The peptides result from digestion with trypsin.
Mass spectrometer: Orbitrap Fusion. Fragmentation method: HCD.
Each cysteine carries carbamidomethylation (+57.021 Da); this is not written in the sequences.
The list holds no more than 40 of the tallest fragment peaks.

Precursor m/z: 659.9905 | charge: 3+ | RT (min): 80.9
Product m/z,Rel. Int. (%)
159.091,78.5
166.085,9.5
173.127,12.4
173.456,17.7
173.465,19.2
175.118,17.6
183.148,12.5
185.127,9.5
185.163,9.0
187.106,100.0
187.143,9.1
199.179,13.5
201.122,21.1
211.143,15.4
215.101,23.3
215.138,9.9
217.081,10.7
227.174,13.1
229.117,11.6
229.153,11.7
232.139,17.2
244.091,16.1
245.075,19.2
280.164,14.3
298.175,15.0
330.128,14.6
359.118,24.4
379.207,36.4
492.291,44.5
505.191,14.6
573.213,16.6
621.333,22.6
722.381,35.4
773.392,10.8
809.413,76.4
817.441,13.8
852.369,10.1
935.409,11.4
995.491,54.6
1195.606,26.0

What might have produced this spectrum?
1. DVDENPLSIWSTEIFGR	99%

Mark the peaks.
159.091 (Imm-W), 173.127 (int(LS-CO)), 175.118 (y1), 183.148 (int(PL-CO)), 187.106 (a2), 201.122 (int(LS)), 211.143 (int(PL)), 215.101 (b2), 217.081 (int(DE-CO)), 232.139 (y2), 244.091 (int(EN)), 245.075 (int(DE)), 280.164 (int(PLS-H2O)), 298.175 (int(PLS)), 330.128 (b3), 359.118 (int(DEN)), 379.207 (y3), 492.291 (y4), 573.213 (b5), 621.333 (y5), 722.381 (y6), 809.413 (y7), 852.369 (b8-H2O), 995.491 (y8), 1195.606 (y10)

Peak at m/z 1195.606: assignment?
m/z 1195.606 is identified as y10, representing the last 10 residues (SIWSTEIFGR), charge 1+.

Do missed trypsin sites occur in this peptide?
There are none.